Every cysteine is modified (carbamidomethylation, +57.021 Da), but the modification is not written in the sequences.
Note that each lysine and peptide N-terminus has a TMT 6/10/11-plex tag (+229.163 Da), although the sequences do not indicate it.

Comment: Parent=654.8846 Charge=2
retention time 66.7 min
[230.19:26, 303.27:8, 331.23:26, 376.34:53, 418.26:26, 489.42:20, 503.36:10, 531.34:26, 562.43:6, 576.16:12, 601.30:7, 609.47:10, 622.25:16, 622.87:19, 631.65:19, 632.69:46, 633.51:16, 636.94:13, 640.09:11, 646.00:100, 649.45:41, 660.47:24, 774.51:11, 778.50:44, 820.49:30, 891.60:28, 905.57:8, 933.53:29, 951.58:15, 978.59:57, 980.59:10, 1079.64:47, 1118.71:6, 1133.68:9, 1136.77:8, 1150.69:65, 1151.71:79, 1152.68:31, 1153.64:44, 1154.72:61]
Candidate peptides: {"TSLECLK": "99%"}
Mods: only the fixed ones
Precursor mass error: +1.7 ppm
Matched intensity: 48%
Bonds covered: 6 of 6
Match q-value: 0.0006
Protein: F-box/WD repeat-containing protein 11 (FBXW11, Q9UKB1)
Protein positions: 268-274
Precursor neutral mass: 1307.755 Da
Stretches of unproven order: none
Peak annotations:
[230.19:26 <none>, 303.27:8 <a(1)>, 331.23:26 <b(1)>, 376.34:53 <y(1)>, 418.26:26 <b(2)>, 489.42:20 <y(2)>, 503.36:10 <a(3)>, 531.34:26 <b(3)>, 562.43:6 <none>, 576.16:12 <none>, 601.30:7 <none>, 609.47:10 <none>, 622.25:16 <none>, 622.87:19 <none>, 631.65:19 <none>, 632.69:46 <none>, 633.51:16 <none>, 636.94:13 <none>, 640.09:11 <none>, 646.00:100 <prec-H2O++>, 649.45:41 <y(3)>, 660.47:24 <b(4)>, 774.51:11 <none>, 778.50:44 <y(4)>, 820.49:30 <b(5)>, 891.60:28 <y(5)>, 905.57:8 <a(6)>, 933.53:29 <b(6)>, 951.58:15 <none>, 978.59:57 <y(6)>, 980.59:10 <none>, 1079.64:47 <none>, 1118.71:6 <none>, 1133.68:9 <none>, 1136.77:8 <none>, 1150.69:65 <none>, 1151.71:79 <none>, 1152.68:31 <none>, 1153.64:44 <none>, 1154.72:61 <none>]

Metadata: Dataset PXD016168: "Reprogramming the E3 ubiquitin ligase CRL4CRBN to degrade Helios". The sample comes from Homo sapiens. Cleaved with trypsin. For these measurements the instrument was Orbitrap Fusion Lumos and fragmentation was done by CID. Fragment masses are of low resolution, good to about 0.5 m/z.